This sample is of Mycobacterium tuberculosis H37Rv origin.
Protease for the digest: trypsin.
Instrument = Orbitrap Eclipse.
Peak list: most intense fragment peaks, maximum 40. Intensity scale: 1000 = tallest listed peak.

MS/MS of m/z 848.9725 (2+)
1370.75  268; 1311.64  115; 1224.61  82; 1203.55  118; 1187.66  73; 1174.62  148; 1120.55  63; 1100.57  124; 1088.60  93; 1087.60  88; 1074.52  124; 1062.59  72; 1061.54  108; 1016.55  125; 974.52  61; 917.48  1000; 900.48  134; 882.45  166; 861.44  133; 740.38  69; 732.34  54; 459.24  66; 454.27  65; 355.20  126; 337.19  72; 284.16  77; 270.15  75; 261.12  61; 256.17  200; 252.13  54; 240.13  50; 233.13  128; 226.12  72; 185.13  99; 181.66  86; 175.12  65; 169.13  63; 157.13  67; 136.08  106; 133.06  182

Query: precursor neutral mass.
Result 1695.930 Da; calc: (m/z − 1.00728) × 2.

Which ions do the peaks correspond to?
mz,ion
136.08,imm Y
157.13,a2
175.12,y1
185.13,b2
240.13,internal AAP
256.17,b3
284.16,internal PVS
355.20,internal APVS
454.27,internal PVSAV
459.24,y8²⁺
917.48,y8
1016.55,y9
1087.60,y10
1088.60,y10 iso1
1174.62,y11
1370.75,y13

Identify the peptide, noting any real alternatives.
  ALAAPVSAVPPSYVQAR, probability 0.99
Another precursor seems to contribute: ISSVSYSIGDDSQLVK (2+, m/z 849.43): y8 861.44, y9 974.52, y10 1061.54, y11 1224.61, y12 1311.64